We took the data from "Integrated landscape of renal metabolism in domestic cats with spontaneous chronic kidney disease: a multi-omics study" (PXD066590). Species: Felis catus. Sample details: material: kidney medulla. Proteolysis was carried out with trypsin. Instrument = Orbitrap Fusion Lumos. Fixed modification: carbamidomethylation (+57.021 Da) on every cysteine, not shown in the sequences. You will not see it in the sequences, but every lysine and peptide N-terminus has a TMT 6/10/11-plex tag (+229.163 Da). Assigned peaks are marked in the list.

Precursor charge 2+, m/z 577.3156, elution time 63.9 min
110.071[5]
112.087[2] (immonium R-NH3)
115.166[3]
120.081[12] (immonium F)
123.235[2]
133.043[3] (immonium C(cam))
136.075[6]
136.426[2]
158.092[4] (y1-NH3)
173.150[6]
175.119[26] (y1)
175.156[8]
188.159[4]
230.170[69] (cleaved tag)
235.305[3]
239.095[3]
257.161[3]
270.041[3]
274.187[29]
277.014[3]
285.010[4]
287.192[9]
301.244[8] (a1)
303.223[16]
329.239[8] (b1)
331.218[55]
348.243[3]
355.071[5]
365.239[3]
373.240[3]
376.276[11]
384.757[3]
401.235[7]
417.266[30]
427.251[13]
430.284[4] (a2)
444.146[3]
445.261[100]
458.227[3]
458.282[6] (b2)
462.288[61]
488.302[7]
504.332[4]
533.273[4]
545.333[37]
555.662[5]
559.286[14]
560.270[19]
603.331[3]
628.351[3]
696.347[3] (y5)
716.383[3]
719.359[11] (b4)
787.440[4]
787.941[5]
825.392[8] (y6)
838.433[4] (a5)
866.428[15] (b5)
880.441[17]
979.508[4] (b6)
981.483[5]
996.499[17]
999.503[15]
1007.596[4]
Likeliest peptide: VETCFLR
Estimated confidence: very likely
Modifications: only the fixed ones
Formula: C48[13C]4H85N12[15N]O14S
Precursor error: +0.2 ppm
Intensity explained: 24%
Stretches of unproven order: T3-C4